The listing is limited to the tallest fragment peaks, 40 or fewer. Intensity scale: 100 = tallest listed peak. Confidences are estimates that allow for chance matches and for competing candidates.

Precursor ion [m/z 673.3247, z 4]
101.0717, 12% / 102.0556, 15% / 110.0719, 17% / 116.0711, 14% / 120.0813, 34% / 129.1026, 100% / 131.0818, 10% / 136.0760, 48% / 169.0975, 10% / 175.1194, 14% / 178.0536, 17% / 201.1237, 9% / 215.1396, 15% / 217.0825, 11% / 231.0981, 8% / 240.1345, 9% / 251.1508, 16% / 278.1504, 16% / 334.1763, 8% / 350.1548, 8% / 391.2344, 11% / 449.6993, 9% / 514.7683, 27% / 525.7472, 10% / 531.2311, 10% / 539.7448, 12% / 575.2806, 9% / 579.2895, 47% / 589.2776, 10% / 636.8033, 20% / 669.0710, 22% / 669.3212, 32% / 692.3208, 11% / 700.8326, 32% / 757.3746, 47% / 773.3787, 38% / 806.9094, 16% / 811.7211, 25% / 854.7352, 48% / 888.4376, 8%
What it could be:
- KEDERQEYVLQDEGRVYFGSSR: almost certain
Modified residues: none; Chemical formula: C115H176N34O41; Theoretical neutral mass: 2689.2732 Da; Share of listed intensity explained: 65%; Cleavages seen: 11 of 21; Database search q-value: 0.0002; Measured neutral mass: 2689.270 Da; Residues whose order the peaks leave open: E4-E7, G14-S21
Fragment annotation: {"175.1194": "y1", "514.7683": "y9(2+)", "579.2895": "y10(2+)", "636.8033": "y11(2+)", "700.8326": "y12(2+)", "757.3746": "y13(2+)", "806.9094": "y14(2+)", "888.4376": "y15(2+)", "773.3787": "y19(3+)", "811.7211": "y20(3+)", "854.7352": "y21(3+)", "539.7448": "b8(2+)", "589.2776": "b9(2+)", "692.3208": "y12-NH3(2+)", "240.1345": "b2-H2O", "449.6993": "b7-NH3(2+)", "531.2311": "b8-NH3(2+)", "669.0710": "p-NH3(4+)", "101.0717": "imm. Q", "102.0556": "imm. E", "120.0813": "imm. F", "136.0760": "imm. Y", "669.3212": "p-NH3(4+) isotope"}

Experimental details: The biological source of the sample is Macrostomum lignano. Sample details: strain: DV1; material: tail tissue; extract: deglycosylated. Protein digestion was performed with Lys-N. Acquisition details: instrument Q Exactive, fragmentation HCD.